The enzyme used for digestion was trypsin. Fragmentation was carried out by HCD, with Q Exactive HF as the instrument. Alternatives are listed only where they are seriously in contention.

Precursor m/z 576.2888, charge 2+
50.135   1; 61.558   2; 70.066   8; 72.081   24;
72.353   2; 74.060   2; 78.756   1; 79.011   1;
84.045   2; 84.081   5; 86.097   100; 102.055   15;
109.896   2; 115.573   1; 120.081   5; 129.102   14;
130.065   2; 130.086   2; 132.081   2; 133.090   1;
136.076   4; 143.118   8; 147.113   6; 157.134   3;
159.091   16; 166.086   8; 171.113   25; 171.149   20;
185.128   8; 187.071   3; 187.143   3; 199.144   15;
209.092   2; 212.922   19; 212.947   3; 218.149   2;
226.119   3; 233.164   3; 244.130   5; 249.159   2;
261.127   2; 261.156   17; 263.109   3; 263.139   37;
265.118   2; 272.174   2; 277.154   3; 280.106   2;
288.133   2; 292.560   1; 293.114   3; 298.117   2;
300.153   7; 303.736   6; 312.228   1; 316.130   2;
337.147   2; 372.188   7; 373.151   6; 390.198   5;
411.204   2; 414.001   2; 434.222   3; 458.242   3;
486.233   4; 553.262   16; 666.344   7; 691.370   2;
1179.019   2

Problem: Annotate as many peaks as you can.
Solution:
* 84.05 = imm(E-H2O)
* 84.08 = imm(K-NH3)
* 86.10 = imm(L/I)
* 102.06 = imm(E)
* 129.10 = y(1)-H2O
* 130.09 = y(1)-NH3
* 136.08 = imm(Y)
* 143.12 = a(2)
* 147.11 = y(1)
* 159.09 = imm(W)
* 171.11 = b(2)
* 187.07 = internal GE
* 244.13 = y(2)-NH3
* 249.16 = internal IY-CO
* 261.16 = y(2)
* 265.12 = internal YE-CO
* 277.15 = internal IY
* 288.13 = internal EW-CO
* 293.11 = internal YE
* 298.12 = internal EW-H2O
* 300.15 = b(3)
* 316.13 = internal EW
* 372.19 = y(3)-H2O
* 373.15 = internal GEW
* 390.20 = y(3)
* 458.24 = a(4)
* 486.23 = b(4)
* 553.26 = y(4)
* 666.34 = y(5)

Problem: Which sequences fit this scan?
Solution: LGEWIYENK, very high

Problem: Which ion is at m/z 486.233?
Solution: The signal at m/z 486.233 corresponds to b(4), namely the first 4 residues (LGEW), charge 1+.